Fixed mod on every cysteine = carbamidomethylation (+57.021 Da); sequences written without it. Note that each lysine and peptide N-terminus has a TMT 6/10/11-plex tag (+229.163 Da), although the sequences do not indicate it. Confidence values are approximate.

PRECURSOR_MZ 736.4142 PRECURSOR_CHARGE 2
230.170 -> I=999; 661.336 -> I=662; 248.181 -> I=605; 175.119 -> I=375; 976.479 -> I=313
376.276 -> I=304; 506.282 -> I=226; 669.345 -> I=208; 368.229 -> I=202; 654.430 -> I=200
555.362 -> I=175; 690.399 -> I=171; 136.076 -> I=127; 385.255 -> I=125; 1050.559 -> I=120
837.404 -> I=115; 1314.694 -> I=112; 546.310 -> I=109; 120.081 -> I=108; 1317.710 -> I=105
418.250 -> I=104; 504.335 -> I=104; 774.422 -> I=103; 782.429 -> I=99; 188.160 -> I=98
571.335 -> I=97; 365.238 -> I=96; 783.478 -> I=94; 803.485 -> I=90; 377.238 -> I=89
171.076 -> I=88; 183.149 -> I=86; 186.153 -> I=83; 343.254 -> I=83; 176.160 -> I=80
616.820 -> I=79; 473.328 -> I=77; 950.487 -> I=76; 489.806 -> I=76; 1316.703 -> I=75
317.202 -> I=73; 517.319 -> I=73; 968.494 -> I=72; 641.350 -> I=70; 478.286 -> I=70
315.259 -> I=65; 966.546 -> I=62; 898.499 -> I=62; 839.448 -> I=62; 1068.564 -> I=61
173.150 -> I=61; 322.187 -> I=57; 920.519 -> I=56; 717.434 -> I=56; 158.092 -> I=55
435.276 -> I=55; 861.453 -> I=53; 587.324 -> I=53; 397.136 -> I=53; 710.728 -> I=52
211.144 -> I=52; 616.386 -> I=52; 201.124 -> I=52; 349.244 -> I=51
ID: FEYIGEQK
How sure: 0.99
Also possible: none
Modified residues: only the fixed ones
Chemical formula: C63[13C]8H108N12[15N]2O19
Mass error: +1.0 ppm
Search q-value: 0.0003
Protein: SH3 domain-containing protein 19 (SH3D19, Q5HYK7)
Residues: 580-587
Residues whose order the peaks leave open: none
Peak assignments:
230.170  cleaved tag
376.276  y1
506.282  b2
669.345  b3
690.399  y4
136.076  immonium Y
120.081  immonium F
504.335  y2
782.429  b4
803.485  y5
377.238  b1
950.487  b6-H2O
968.494  b6
641.350  a3
478.286  a2
966.546  y6
839.448  b5
349.244  a1

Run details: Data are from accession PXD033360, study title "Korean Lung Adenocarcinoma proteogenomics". Taxonomy: Homo sapiens. Experimental condition: material: lung tissue; clinical group: never-smoker lung adenocarcinoma without EGFR or ALK alteration; extract: tryptic peptides, high-pH reversed-phase fraction, global proteome; fraction: 20. The sample was digested using trypsin. The measurements used Q Exactive as the mass spectrometer and HCD for fragmentation.